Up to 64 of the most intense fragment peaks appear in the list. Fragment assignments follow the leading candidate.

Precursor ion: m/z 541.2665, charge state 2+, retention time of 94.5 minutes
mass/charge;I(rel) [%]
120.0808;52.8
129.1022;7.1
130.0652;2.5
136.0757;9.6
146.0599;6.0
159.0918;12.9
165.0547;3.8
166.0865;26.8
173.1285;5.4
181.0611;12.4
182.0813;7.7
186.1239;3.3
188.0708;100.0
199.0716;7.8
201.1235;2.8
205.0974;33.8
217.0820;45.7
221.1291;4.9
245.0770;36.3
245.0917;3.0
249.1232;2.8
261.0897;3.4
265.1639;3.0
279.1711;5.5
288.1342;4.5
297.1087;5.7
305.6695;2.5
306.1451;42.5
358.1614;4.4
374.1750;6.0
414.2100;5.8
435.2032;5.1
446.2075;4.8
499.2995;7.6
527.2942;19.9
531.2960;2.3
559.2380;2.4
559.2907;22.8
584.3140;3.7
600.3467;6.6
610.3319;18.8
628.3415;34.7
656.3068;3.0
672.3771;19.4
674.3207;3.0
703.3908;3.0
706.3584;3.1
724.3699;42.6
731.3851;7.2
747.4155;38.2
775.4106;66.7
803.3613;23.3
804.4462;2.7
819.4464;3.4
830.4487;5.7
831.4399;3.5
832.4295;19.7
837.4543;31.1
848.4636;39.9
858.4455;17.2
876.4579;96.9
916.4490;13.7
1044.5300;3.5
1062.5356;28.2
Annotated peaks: 166.0865 = y1, 279.1711 = y2, 724.3699 = y6, 837.4543 = y7, 245.0770 = b2, 358.1614 = b3, 674.3207 = b6, 803.3613 = b7, 916.4490 = b8, 706.3584 = y6-H2O, 819.4464 = y7-H2O, 656.3068 = b6-H2O, 217.0820 = a2, 374.1750 = internal MEL, 446.2075 = internal GKME, 120.0808 = imm(F)
Ranked matches:
  DEIGKMELF - 0.99
Elemental formula: C48H76N10O16S; Theoretical neutral mass: 1080.5161 Da; Intensity explained: 28%; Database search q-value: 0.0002; Organism: Homo sapiens; Stretches of unproven order: D1-E2, G4-M6
Further peaks fit a co-eluting peptide: REGAITFTW/2 at m/z 540.78, with 205.0974 = y1, 306.1451 = y2, 414.2100 = b4, 527.2942 = b5, 628.3415 = b6, 775.4106 = b7, 876.4579 = b8

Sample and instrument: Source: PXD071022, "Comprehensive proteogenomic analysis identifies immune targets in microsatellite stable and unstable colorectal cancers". The material is from Homo sapiens. Sample details: material: primary tumor tissue (large intestine); clinical group: colorectal adenocarcinoma; extract: HLA class I peptides (W6/32 immunoprecipitation). Was there a digestion step? No, the peptides were measured without protease treatment. Mass spectrometer used: Orbitrap Ascend.